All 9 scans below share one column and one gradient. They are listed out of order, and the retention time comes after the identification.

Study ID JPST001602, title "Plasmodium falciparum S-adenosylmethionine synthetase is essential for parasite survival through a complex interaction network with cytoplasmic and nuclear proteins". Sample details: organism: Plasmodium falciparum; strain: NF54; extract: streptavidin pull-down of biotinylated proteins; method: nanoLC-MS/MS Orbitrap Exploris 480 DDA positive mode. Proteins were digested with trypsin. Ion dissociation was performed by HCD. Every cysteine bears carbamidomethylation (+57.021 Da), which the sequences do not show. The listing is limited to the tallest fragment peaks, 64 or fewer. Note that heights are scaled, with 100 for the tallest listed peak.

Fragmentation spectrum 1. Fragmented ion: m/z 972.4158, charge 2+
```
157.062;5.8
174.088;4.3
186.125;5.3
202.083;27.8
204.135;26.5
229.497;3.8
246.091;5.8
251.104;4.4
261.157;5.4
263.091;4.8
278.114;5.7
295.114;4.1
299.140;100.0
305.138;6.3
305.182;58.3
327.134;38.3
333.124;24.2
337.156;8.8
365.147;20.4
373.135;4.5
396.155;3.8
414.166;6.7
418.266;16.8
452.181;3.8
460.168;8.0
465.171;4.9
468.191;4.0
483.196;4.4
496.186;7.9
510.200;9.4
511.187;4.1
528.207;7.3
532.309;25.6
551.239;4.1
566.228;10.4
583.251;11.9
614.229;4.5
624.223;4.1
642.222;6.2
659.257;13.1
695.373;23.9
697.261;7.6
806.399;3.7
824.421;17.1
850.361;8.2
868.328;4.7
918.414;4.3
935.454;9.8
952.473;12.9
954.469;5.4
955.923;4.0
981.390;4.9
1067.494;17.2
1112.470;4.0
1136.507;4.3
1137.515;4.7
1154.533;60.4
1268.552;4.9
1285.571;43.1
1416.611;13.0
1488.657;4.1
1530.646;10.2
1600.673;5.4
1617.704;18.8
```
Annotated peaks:
y2: 204.135
y3: 305.182
y4: 418.266
y5: 532.309
y6: 695.373
y7: 824.421
y8: 952.473
y9: 1067.494
y10: 1154.533
y11: 1285.571
y12: 1416.611
y13: 1530.646
b2: 327.134
b3: 414.166
b4: 528.207
y2-H2O: 186.125
y7-H2O: 806.399
y8-NH3: 935.454
y10-NH3: 1137.515
y11-NH3: 1268.552
y14-NH3: 1600.673
b3-H2O: 396.155
b4-H2O: 510.200
b4-NH3: 511.187
b5-NH3: 642.222
a2: 299.140
int SN-CO: 174.088
int SN: 202.083
int NM: 246.091
int YS: 251.104
int YN: 278.114
int SNM: 333.124
int YSN: 365.147
int DQE: 373.135
int SDQE: 460.168
int YSNM: 496.186
Proposed sequence: YYSNMMSDQEYNITGK
Probability: 0.99
Next best: none close
RT (min): 26.7

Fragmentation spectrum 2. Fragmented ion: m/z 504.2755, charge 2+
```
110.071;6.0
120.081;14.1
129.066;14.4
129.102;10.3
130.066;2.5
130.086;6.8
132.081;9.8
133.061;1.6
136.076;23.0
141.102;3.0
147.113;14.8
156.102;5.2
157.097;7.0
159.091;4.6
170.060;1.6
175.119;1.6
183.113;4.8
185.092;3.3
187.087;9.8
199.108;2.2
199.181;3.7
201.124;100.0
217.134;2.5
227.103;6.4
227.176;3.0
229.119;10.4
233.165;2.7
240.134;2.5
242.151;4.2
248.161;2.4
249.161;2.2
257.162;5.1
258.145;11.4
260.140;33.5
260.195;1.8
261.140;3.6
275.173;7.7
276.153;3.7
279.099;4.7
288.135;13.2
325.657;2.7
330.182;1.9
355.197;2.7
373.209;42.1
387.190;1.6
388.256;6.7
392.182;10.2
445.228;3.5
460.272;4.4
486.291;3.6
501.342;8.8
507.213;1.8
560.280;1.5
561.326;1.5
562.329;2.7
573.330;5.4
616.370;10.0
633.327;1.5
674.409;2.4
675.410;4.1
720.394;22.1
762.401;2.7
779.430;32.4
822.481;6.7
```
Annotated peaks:
y1: 147.113
y2: 275.173
y3: 388.256
y4: 501.342
y5: 616.370
y6: 779.430
b2: 229.119
b3: 392.182
b4: 507.213
y1-H2O: 129.102
y1-NH3: 130.086
y2-H2O: 257.162
y2-NH3: 258.145
y6-NH3: 762.401
a2: 201.124
int IL-CO: 199.181
int IL: 227.176
int LQ: 242.151
int YD: 279.099
immonium Y: 136.076
Proposed sequence: DIYDILQK
Probability: 0.99
Next best: none close
RT (min): 31.6

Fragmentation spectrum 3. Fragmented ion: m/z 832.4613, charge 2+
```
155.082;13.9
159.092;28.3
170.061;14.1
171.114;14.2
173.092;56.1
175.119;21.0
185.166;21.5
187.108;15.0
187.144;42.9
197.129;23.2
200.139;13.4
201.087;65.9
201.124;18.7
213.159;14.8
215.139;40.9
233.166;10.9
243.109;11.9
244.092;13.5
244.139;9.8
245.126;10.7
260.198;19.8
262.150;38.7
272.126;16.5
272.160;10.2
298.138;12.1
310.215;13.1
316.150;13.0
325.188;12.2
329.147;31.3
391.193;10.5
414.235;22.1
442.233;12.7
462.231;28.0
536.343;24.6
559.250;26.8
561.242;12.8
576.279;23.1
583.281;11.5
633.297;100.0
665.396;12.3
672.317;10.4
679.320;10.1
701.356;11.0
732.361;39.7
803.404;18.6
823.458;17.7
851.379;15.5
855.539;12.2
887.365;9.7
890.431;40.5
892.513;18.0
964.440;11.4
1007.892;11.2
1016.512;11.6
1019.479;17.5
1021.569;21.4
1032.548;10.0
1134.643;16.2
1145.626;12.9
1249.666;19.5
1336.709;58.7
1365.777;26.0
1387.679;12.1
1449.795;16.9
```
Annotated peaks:
y2: 260.198
y4: 536.343
y5: 665.396
y7: 892.513
y8: 1021.569
y9: 1134.643
y10: 1249.666
y11: 1336.709
y12: 1449.795
b2: 215.139
b2-H2O: 197.129
b3-H2O: 310.215
b12-NH3: 1387.679
a2: 187.144
prec-H2O++: 823.458
int ISD-H2O: 298.138
int ISD: 316.150
Proposed sequence: LTISDIENIEYILK
Probability: 0.99
Next best: none close
RT (min): 43.9

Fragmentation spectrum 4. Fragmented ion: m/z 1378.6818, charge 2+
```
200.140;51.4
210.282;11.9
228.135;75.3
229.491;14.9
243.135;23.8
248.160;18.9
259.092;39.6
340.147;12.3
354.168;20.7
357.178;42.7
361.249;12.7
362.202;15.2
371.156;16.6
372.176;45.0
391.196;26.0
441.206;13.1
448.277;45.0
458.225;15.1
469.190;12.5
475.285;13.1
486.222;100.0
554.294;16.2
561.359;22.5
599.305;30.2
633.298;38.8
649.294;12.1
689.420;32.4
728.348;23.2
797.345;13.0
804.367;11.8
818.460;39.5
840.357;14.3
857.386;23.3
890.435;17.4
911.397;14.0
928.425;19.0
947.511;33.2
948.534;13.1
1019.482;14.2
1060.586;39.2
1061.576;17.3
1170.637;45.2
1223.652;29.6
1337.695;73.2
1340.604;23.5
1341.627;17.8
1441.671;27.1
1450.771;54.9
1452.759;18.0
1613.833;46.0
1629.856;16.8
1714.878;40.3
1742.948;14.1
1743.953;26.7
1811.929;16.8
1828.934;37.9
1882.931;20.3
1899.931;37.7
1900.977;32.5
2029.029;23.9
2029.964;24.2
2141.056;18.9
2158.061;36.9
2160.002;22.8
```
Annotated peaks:
y2: 248.160
y3: 361.249
y4: 448.277
y5: 561.359
y6: 689.420
y7: 818.460
y8: 947.511
y9: 1060.586
y10: 1223.652
y11: 1337.695
y12: 1450.771
y13: 1613.833
y14: 1714.878
y15: 1828.934
y17: 2029.029
y18: 2158.061
b2: 228.135
b3: 357.178
b4: 486.222
b5: 599.305
b6: 728.348
b7: 857.386
b8: 928.425
y15-NH3: 1811.929
y16-NH3: 1882.931
y18-NH3: 2141.056
b3-NH3: 340.147
b4-NH3: 469.190
b7-NH3: 840.357
b8-NH3: 911.397
a2: 200.140
a4: 458.225
int LE: 243.135
int EE: 259.092
int LEE-H2O: 354.168
int LEE: 372.176
int YIN: 391.196
Proposed sequence: NLEEIEEANTYINYLEEQLSITK
Probability: 0.99
Next best: none close
Apparently also in the isolation window: FLSPNTQIILSSATLPQEVLEITNK (2+), giving y3 362.202, y4 475.285, y10 1170.637, y16 1742.948
RT (min): 46.7

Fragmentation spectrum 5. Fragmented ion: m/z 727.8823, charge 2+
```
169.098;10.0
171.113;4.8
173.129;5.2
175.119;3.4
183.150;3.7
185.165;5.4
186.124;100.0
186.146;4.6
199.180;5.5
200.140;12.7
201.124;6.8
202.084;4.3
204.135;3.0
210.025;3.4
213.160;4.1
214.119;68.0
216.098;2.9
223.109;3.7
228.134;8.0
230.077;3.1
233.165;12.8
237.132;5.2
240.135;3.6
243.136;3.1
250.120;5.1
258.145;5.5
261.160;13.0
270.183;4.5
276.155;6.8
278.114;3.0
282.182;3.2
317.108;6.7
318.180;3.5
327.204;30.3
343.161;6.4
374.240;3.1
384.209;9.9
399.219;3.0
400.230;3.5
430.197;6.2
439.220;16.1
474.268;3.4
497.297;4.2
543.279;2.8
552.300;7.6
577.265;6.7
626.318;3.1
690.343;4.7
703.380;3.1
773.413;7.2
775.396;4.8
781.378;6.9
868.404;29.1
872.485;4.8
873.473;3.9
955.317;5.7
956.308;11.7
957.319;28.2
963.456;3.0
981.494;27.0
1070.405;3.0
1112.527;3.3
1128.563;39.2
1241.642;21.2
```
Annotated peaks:
y2: 276.155
y3: 439.220
y4: 552.300
y6: 781.378
y7: 868.404
y8: 981.494
y9: 1128.563
y10: 1241.642
b2: 214.119
b3: 327.204
b4: 474.268
y2-H2O: 258.145
a2: 186.124
int IS-CO: 173.129
int VI-CO: 185.165
int IS: 201.124
int SN: 202.084
int VI: 213.160
int ND: 230.077
int IF-CO: 233.165
int IF: 261.160
int SND: 317.108
int NDI: 343.161
int ISND: 430.197
Proposed sequence: NVIFISNDIYEK
Probability: 0.99
Next best: none close
RT (min): 32.3

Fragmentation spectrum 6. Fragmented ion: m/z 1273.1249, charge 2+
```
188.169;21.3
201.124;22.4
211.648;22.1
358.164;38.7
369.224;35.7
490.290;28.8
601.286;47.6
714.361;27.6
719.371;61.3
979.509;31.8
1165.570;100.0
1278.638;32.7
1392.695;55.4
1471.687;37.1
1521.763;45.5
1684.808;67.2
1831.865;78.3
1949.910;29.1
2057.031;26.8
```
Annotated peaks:
y4: 490.290
y6: 719.371
y8: 979.509
y10: 1165.570
y11: 1278.638
y12: 1392.695
y13: 1521.763
y14: 1684.808
y15: 1831.865
b5: 601.286
b6: 714.361
a2: 201.124
Proposed sequence: DIKDEIFYENIGEFINDEITK
Probability: 0.99
Next best: none close
RT (min): 44.1

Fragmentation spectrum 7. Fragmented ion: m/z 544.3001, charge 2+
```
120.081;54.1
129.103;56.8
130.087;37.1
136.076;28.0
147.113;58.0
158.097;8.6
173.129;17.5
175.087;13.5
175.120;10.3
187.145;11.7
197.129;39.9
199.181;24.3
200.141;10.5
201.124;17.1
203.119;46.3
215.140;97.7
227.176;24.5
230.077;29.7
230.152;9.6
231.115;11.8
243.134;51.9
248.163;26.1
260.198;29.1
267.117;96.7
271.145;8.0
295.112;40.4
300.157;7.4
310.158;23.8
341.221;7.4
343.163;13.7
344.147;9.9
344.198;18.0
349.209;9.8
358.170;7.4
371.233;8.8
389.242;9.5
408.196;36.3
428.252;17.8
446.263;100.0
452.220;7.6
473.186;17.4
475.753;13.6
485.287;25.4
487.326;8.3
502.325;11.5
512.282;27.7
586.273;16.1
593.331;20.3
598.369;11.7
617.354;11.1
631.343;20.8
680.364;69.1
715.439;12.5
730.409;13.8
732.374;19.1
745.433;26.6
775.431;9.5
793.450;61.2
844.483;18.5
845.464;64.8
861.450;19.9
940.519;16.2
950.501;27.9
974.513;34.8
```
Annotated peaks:
y1: 147.113
y2: 260.198
y3: 389.242
y4: 502.325
y5: 617.354
y6: 732.374
y7: 845.464
y8: 974.513
b2: 243.134
b5: 586.273
y1-H2O: 129.103
y1-NH3: 130.087
y3-H2O: 371.233
a2: 215.140
int LDD: 344.147
int ELDD: 473.186
Proposed sequence: IELDDIEIK
Probability: 0.99
Next best: none close
Apparently also in the isolation window: M[+15.9949]FLSFPTTK (2+), giving y2 248.163, b2 295.112, y3 349.209, b3 408.196, y4 446.263, y5 593.331, y6 680.364, y7 793.450, y8 940.519
RT (min): 31.3

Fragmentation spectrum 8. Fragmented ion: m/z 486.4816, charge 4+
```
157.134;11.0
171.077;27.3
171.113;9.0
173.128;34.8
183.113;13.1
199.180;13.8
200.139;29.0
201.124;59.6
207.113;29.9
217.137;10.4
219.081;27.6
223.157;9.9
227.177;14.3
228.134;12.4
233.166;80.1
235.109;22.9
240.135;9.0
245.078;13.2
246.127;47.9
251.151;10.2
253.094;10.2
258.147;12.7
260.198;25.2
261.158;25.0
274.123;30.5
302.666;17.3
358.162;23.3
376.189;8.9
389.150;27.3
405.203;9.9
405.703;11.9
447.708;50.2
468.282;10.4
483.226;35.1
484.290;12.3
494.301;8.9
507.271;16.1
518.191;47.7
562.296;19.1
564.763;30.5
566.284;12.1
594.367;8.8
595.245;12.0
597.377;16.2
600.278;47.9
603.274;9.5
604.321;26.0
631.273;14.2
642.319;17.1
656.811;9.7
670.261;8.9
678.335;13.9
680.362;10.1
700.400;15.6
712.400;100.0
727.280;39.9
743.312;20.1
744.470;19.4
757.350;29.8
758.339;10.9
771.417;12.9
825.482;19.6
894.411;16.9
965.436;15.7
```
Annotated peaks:
y3++: 207.113
y5: 642.319
y6: 757.350
y7: 894.411
y7++: 447.708
y8: 965.436
y8++: 483.226
y9++: 564.763
y10++: 600.278
y11++: 656.811
b2: 274.123
b3: 389.150
b4: 518.191
b5: 631.273
y2-H2O: 258.147
a2: 246.127
int IDE: 358.162
Proposed sequence: CIDELLAYAHDTQHEK
Probability: 0.99
Next best: none close
RT (min): 28.0

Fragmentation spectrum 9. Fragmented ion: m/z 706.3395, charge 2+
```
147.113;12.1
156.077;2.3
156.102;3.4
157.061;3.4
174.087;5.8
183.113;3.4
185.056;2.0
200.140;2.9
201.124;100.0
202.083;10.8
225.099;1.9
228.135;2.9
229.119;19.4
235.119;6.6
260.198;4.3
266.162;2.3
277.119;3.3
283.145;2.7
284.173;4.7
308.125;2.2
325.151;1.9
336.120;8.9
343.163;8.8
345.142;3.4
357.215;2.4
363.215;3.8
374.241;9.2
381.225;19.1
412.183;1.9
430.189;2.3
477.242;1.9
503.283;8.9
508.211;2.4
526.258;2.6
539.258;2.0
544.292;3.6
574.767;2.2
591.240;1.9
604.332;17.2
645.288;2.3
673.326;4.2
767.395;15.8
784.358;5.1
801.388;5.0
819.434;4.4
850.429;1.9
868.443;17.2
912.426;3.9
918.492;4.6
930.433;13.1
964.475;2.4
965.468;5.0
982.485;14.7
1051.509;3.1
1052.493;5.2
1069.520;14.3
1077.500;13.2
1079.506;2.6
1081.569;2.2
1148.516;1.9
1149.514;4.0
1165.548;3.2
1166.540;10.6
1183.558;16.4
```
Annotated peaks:
y1: 147.113
y2: 260.198
y3: 374.241
y4: 503.283
y5: 604.332
y6: 767.395
y7: 868.443
y8: 982.485
y9: 1069.520
y10: 1183.558
b2: 229.119
b3: 343.163
b6: 645.288
y3-NH3: 357.215
y7-H2O: 850.429
y8-H2O: 964.475
y8-NH3: 965.468
y9-H2O: 1051.509
y9-NH3: 1052.493
y9-H2O++: 526.258
y10-H2O: 1165.548
y10-NH3: 1166.540
b3-H2O: 325.151
b4-H2O: 412.183
a2: 201.124
int NS-CO: 174.087
int IN-CO: 200.140
int NS: 202.083
int IN: 228.135
int TEN: 345.142
Proposed sequence: DINSNTYTENIK
Probability: 0.99
Next best: none close
Apparently also in the isolation window: DGYFEQEYPHK (2+), giving y2 284.173, b3 336.120, y3 381.225, y4 544.292, y6 801.388, y7 930.433, y8 1077.500
RT (min): 21.0